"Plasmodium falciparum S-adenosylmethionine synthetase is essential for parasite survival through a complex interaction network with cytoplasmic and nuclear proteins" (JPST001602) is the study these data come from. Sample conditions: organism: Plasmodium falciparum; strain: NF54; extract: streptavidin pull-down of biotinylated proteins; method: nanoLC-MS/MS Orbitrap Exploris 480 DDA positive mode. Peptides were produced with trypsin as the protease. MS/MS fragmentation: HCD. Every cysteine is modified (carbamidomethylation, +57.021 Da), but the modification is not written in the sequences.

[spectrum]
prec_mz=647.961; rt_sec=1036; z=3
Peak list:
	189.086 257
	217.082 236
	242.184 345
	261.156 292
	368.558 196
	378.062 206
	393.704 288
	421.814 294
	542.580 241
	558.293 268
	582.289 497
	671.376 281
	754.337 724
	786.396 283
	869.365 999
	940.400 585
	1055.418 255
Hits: {"LKDSNIDTDADGDYNASK": 0.99}
Mods: none
Elemental formula: C79H124N22O35
Calculated monoisotopic mass: 1940.8599 Da
Share of listed intensity explained: 80%
Measured neutral mass: 1940.861 Da
Residues the ladder does not order: L1-K2, D3-N5, G12-D13, Y14-K18
Assignments: 869.365 y8, 754.337 y7, 940.400 y9, 582.289 y5, 242.184 b2, 393.704 b7^2+, 786.396 b7, 671.376 b6, 558.293 b5, 189.086 DT-28 internal, 1055.418 y10, 217.082 DT internal